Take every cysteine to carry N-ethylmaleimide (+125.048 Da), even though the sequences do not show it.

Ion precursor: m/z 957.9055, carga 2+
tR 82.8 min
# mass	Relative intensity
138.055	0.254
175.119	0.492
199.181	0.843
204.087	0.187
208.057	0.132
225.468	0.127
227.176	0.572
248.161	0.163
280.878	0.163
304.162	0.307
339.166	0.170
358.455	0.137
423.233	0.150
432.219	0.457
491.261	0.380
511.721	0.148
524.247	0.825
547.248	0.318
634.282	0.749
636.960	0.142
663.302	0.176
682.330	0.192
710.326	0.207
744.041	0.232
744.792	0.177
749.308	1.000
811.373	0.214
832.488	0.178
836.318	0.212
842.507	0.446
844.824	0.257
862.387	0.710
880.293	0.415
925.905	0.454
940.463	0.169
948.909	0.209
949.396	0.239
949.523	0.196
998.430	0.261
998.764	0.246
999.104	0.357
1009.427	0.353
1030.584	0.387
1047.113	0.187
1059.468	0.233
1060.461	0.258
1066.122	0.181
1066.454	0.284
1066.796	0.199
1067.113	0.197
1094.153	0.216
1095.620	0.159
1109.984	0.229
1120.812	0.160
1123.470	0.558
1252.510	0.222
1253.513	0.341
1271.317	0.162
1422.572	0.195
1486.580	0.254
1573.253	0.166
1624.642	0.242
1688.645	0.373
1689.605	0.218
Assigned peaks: 175.119 y1; 199.181 a2; 227.176 b2; 304.162 y2; 432.219 y3; 547.248 y4; 634.282 y5; 663.302 b6; 749.308 y6; 836.318 y14-NH3++; 844.824 y14++; 862.387 y7; 925.905 precursor-CH4SO++; 948.909 precursor-H2O++; 949.396 precursor-NH3++; 1009.427 y8; 1059.468 y9-CH4SO; 1123.470 y9; 1252.510 y10; 1253.513 y10 iso1; 1486.580 y12; 1624.642 y14-CH4SO; 1688.645 y14
Leading candidate: LLSDSM(ox)ENM(ox)LDSDQER
Match probability: 99%
Modifications: oxidation on M6 and oxidation on M9 | Molecular formula: C74H123N21O34S2 | Monoisotopic mass: 1913.7983 Da | Share of listed intensity explained: 50% | Cleavages seen: 12 of 15 | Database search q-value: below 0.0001 | Protein: Rho GTPase activating protein at 15B, isoform C (RhoGAP15B, Q9VX92) | Species: Drosophila melanogaster | Precursor neutral mass: 1913.796 Da

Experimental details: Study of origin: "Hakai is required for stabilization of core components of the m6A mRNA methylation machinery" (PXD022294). Species sampled: Drosophila melanogaster. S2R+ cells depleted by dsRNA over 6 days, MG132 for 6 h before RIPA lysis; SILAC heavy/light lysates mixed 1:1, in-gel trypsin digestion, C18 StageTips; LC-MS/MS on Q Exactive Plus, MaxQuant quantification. The sample: strain: S2R+; material: cells; genotype: control knockdown (lacZ dsRNA). The proteins underwent trypsin digestion. Data were collected with HCD fragmentation on Q Exactive Plus.